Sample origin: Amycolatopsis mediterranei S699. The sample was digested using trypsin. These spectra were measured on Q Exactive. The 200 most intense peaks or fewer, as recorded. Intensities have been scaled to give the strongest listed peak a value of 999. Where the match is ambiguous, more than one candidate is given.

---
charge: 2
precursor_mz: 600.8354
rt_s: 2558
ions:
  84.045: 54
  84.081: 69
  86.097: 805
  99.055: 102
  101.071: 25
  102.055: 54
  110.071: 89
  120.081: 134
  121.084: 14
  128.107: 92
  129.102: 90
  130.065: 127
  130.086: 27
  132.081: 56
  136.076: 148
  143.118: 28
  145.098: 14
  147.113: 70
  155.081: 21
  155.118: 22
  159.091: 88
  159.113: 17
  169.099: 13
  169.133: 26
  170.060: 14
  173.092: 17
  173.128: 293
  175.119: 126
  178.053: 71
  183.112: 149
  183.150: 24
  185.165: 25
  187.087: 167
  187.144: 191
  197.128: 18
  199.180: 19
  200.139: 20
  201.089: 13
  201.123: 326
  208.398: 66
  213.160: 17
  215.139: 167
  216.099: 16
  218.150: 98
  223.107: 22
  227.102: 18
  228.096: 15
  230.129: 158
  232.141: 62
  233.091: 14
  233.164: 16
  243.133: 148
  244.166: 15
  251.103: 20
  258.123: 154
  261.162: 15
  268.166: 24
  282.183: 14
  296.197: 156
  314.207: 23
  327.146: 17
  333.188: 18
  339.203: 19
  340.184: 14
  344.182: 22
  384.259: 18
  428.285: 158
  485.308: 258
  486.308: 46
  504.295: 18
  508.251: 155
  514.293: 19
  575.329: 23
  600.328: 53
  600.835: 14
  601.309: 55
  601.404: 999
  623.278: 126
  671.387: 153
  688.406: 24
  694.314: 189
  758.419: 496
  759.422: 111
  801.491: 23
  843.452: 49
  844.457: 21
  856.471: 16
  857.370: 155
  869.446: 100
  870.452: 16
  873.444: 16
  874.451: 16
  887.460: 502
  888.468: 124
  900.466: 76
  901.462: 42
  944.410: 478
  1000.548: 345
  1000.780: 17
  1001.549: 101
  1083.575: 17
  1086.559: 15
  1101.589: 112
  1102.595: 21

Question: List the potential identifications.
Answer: {"VTIESWGPIAK": "99%"}

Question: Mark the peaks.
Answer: 84.045 imm E-H2O, 84.081 imm K-NH3, 86.097 imm L/I, 102.055 imm E, 129.102 y(1)-H2O, 130.086 y(1)-NH3, 147.113 y(1), 155.081 internal-GP, 159.091 imm W, 173.128 a(2), 183.112 b(2)-H2O, 187.144 internal-TI-CO, 197.128 internal-TI-H2O, 200.139 y(2)-H2O, 201.123 b(2), 215.139 internal-TI, 218.150 y(2), 243.133 internal-IE, 268.166 internal-GPI, 282.183 internal-PIA, 296.197 b(3)-H2O, 314.207 b(3), 339.203 internal-GPIA, 344.182 internal-TIE, 428.285 y(4), 485.308 y(5), 486.308 y(5) isotope, 600.835 precursor^2+, 671.387 y(6), 758.419 y(7), 759.422 y(7) isotope, 869.446 y(8)-H2O, 870.452 y(8)-H2O isotope, 887.460 y(8), 888.468 y(8) isotope, 1000.548 y(9), 1001.549 y(9) isotope, 1083.575 y(10)-H2O, 1101.589 y(10), 1102.595 y(10) isotope
Likely co-fragmented peptide: AWSYADFEGR (2+, m/z 601.27): 175.119 y(1), 232.141 y(2), 258.123 b(2), 508.251 y(4), 623.278 y(5), 694.314 y(6), 944.410 y(8)